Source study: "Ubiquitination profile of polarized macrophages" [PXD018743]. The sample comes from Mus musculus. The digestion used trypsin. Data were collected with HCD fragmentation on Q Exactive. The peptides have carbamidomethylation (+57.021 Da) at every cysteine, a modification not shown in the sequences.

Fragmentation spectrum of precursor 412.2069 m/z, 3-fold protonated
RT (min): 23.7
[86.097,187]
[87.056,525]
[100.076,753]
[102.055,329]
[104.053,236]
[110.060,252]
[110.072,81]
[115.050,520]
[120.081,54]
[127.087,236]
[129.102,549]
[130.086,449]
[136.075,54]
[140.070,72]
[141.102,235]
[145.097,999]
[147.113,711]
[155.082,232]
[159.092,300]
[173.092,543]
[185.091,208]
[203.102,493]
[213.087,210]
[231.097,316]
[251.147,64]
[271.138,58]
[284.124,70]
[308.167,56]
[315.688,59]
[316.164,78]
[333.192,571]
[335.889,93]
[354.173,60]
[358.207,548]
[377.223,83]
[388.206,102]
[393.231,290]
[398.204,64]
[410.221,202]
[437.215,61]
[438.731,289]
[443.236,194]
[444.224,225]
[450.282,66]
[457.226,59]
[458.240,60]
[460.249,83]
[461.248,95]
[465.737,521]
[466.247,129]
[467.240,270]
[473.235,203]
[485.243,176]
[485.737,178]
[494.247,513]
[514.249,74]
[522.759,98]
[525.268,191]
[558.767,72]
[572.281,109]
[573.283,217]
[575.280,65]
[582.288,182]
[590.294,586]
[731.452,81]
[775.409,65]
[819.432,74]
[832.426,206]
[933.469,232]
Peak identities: y1 147.113, y2 333.192, y3 461.248, y4 590.294, y5 832.426, y6 933.469, y6++ 467.240, y8++ 582.288, b2 173.092, y1-H2O 129.102, y1-NH3 130.086, y2-NH3 316.164, y3-H2O 443.236, y3-NH3 444.224, y4-H2O 572.281, y6-H2O++ 458.240, y7-H2O++ 522.759, y8-H2O++ 573.283, b2-H2O 155.082, b3-H2O 284.124, a2 145.097, int ETK(gg) 473.235, E immonium 102.055, W immonium 159.092
Proposed peptide: ATETK(gg)EQWK
P(correct): 99%
PTMs: a diglycine remnant of ubiquitin on K5
Theoretical neutral mass: 1233.5990 Da
Precursor error: -0.1 ppm
Matched intensity: 46%
Bond coverage: 8 of 8
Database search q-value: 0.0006
Order not shown by the fragments: none